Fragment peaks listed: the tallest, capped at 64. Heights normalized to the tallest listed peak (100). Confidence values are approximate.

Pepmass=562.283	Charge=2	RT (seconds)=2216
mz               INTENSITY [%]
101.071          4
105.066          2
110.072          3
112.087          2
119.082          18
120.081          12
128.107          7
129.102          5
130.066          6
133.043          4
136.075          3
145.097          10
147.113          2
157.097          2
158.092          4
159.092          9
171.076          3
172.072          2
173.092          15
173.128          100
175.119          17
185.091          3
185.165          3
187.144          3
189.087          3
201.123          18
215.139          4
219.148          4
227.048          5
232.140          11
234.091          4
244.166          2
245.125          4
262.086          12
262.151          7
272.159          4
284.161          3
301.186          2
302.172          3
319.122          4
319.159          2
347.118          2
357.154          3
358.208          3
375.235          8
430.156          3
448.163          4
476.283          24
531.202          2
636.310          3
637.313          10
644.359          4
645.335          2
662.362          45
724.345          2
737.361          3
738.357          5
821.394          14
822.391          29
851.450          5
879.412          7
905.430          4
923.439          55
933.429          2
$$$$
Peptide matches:
  SITC[Carbamidomethyl]WTLSR (90%)
Formula: C48H78N14O15S | Calculated monoisotopic mass: 1122.5492 Da | Intensity explained: 66% | Bond coverage: 7 of 8
Explained peaks: immonium R-NH3 (112.087); immonium C(cam) (133.043); y1-NH3 (158.092); immonium W (159.092); a2 (173.128); y1 (175.119); internal IT-CO (187.144); b2 (201.123); internal IT (215.139); internal TC[Carbamidomethyl]-CO (234.091); y2-NH3 (245.125); internal TC[Carbamidomethyl] (262.086); y2 (262.151); b3-H2O (284.161); b3 (302.172); internal C[Carbamidomethyl]W-CO (319.122); internal C[Carbamidomethyl]W (347.118); y3-NH3 (358.208); y3 (375.235); internal TC[Carbamidomethyl]W-H2O (430.156); internal TC[Carbamidomethyl]W (448.163); y4 (476.283); y5-NH3 (645.335); y5 (662.362); y6 (822.391); y7-H2O (905.430); y7 (923.439)

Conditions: The specimen is from Homo sapiens. How were the ions fragmented? By HCD.